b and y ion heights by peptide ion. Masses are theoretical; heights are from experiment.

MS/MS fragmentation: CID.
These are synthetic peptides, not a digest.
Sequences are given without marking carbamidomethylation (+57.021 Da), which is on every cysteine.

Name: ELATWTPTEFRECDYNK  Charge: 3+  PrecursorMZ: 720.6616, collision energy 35
(415.219;10) (b4)
(424.219;20) (y3)
(539.246;10) (y4)
(566.248;80) (y8 2+)
(601.298;20) (b5)
(666.833;30) (b11 2+)
(681.293;10) (y10 2+)
(699.277;10) (y5)
(702.346;80) (b6)
(729.820;270) (y11 2+)
(731.354;50) (b12 2+)
(780.343;1000) (y12 2+)
(828.319;10) (y6)
(873.383;640) (y13 2+)
(923.907;210) (y14 2+)
(950.415;20) (b15 2+)
(959.425;290) (y15 2+)

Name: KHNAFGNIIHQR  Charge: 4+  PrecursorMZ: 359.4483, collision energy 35
(175.119;140) (y1)
(190.606;30) (b3 2+)
(200.108;20) (b5 3+)
(219.115;10) (b6 3+)
(220.622;100) (y3 2+)
(226.124;70) (b4 2+)
(257.130;20) (b7 3+)
(266.161;40) (b2)
(277.164;460) (y4 2+)
(279.828;40) (y7 3+)
(299.658;110) (b5 2+)
(303.178;120) (y2)
(328.169;20) (b6 2+)
(328.851;280) (y8 3+)
(332.519;50) (b9 3+)
(333.706;100) (y5 2+)
(352.530;40) (y9 3+)
(378.205;110) (b10 3+)
(380.204;30) (b3)
(385.191;90) (b7 2+)
(390.727;180) (y6 2+)
(419.238;1000) (y7 2+)
(436.230;120) (y11 3+)
(440.236;490) (y3)
(441.733;370) (b8 2+)
(451.241;60) (b4)
(492.772;410) (y8 2+)
(498.275;60) (b9 2+)
(528.291;60) (y9 2+)
(553.320;120) (y4)
(666.405;20) (y5)

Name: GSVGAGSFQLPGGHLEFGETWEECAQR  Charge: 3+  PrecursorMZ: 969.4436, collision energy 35
(372.188;20) (b5)
(534.245;40) (y4)
(604.754;10) (y9 2+)
(626.807;20) (b14 2+)
(633.264;10) (y10 2+)
(663.288;80) (y5)
(683.349;20) (b15 2+)
(706.799;30) (y11 2+)
(747.870;20) (b16 2+)
(771.320;10) (y12 2+)
(791.368;30) (b9)
(792.331;90) (y6)
(821.405;60) (b17 2+)
(827.862;20) (y13 2+)
(849.915;20) (b18 2+)
(896.391;20) (y14 2+)
(904.452;120) (b10)
(914.437;60) (b19 2+)
(924.902;30) (y15 2+)
(953.413;40) (y16 2+)
(978.410;70) (y7)
(1001.939;1000) (y17 2+)
(1058.526;350) (b12)
(1079.458;70) (y8)
(1115.548;70) (b13)
(1122.521;240) (b22 2+)
(1187.043;10) (b23 2+)
(1196.045;230) (y20 2+)
(1208.500;20) (y9)
(1239.561;200) (y21 2+)
(1265.521;50) (y10)
(1268.072;180) (y22 2+)
(1302.577;20) (b25 2+)
(1303.590;140) (y23 2+)
(1332.101;180) (y24 2+)
(1366.606;40) (b26 2+)
(1412.590;50) (y11)
(1541.633;10) (y12)

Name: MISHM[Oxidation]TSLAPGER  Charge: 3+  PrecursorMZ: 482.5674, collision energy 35
(175.119;10) (y1)
(229.622;310) (y4 2+)
(245.132;40) (b2)
(265.140;100) (y5 2+)
(304.162;10) (y2)
(321.682;20) (y6 2+)
(359.157;10) (b6 2+)
(361.183;80) (y3)
(365.198;20) (y7 2+)
(402.673;110) (b7 2+)
(415.722;20) (y8 2+)
(458.236;1000) (y4)
(459.215;380) (b8 2+)
(494.733;170) (b9 2+)
(529.273;200) (y5)
(543.260;20) (b10 2+)
(557.769;10) (y10 2+)
(601.285;350) (y11 2+)
(616.258;10) (b5)
(642.357;120) (y6)
(657.827;140) (y12 2+)
(717.306;10) (b6)
(729.389;20) (y7)
(804.338;60) (b7)
(830.437;10) (y8)
(917.422;60) (b8)
(988.459;100) (b9)

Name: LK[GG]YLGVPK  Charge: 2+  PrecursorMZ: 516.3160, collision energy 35
(200.631;20) (y4 2+)
(244.166;670) (y2)
(343.234;30) (y3)
(356.229;140) (b2)
(394.737;10) (b6 2+)
(400.255;140) (y4)
(443.263;10) (b7 2+)
(459.774;170) (y7 2+)
(519.293;10) (b3)
(632.377;100) (b4)
(676.403;550) (y6)
(689.398;50) (b5)
(788.466;1000) (b6)
(885.519;40) (b7)
(918.541;20) (y7)

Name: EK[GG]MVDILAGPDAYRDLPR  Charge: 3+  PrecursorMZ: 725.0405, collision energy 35
(272.172;20) (y2)
(328.696;10) (y5 2+)
(359.165;10) (b5 2+)
(372.188;40) (b2)
(385.256;280) (y3)
(410.227;20) (y6 2+)
(445.746;190) (y7 2+)
(472.250;20) (b7 2+)
(500.283;20) (y4)
(503.228;50) (b3)
(536.279;10) (b9 2+)
(551.786;80) (y9 2+)
(580.296;590) (y10 2+)
(584.805;90) (b10 2+)
(602.297;40) (b4)
(615.815;670) (y11 2+)
(642.319;30) (b11 2+)
(656.384;20) (y5)
(672.357;1000) (y12 2+)
(677.837;10) (b12 2+)
(717.324;60) (b5)
(728.899;290) (y13 2+)
(759.369;20) (b13 2+)
(786.412;700) (y14 2+)
(819.447;20) (y6)
(830.408;20) (b6)
(835.947;810) (y15 2+)
(837.419;160) (b14 2+)
(890.484;50) (y7)
(894.933;40) (b15 2+)
(901.467;550) (y16 2+)
(943.492;50) (b7)
(951.475;30) (b16 2+)
(1000.001;20) (b17 2+)
(1005.511;20) (y8)
(1014.529;30) (b8)
(1022.536;40) (y17 2+)

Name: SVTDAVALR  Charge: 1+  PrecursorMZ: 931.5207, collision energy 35
(288.203;20) (y2)
(359.240;30) (y3)
(458.309;30) (y4)
(474.219;30) (b5)
(529.346;1000) (y5)
(573.288;20) (b6)
(644.373;60) (y6)
(757.409;10) (b8)

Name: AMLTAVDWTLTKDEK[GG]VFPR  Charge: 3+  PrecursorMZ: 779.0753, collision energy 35
(272.172;50) (y2)
(316.169;40) (b3)
(380.727;30) (y5 2+)
(417.217;60) (b4)
(419.240;100) (y3)
(445.248;20) (y6 2+)
(488.254;60) (b5)
(502.762;20) (y7 2+)
(518.309;90) (y4)
(566.809;50) (y8 2+)
(587.322;70) (b6)
(617.333;80) (y9 2+)
(666.355;90) (b12 2+)
(673.875;200) (y10 2+)
(702.349;90) (b7)
(723.869;30) (b13 2+)
(724.399;160) (y11 2+)
(760.446;320) (y5)
(788.390;30) (b14 2+)
(817.438;190) (y12 2+)
(874.952;410) (y13 2+)
(888.428;60) (b8)
(889.489;50) (y6)
(909.459;70) (b15 2+)
(924.486;1000) (y14 2+)
(958.993;110) (b16 2+)
(960.005;950) (y15 2+)
(989.476;40) (b9)
(1004.516;110) (y7)
(1010.529;670) (y16 2+)
(1032.527;80) (b17 2+)
(1067.071;610) (y17 2+)
(1081.054;40) (b18 2+)
(1102.560;30) (b10)
(1132.611;30) (y8)
(1203.608;20) (b11)
(1233.659;20) (y9)
(1331.703;10) (b12)
(1446.730;20) (b13)
(1575.772;10) (b14)

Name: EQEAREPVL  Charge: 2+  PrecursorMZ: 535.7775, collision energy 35
(231.170;49) (y2)
(258.108;82) (b2)
(328.223;410) (y3)
(387.151;49) (b3)
(407.227;66) (y7 2+)
(420.696;66) (b7 2+)
(457.266;246) (y4)
(458.188;82) (b4)
(470.230;1000) (b8 2+)
(471.256;49) (y8 2+)
(613.367;279) (y5)
(614.289;148) (b5)
(684.404;197) (y6)
(743.332;164) (b6)
(813.446;295) (y7)
(840.385;33) (b7)
(939.453;49) (b8)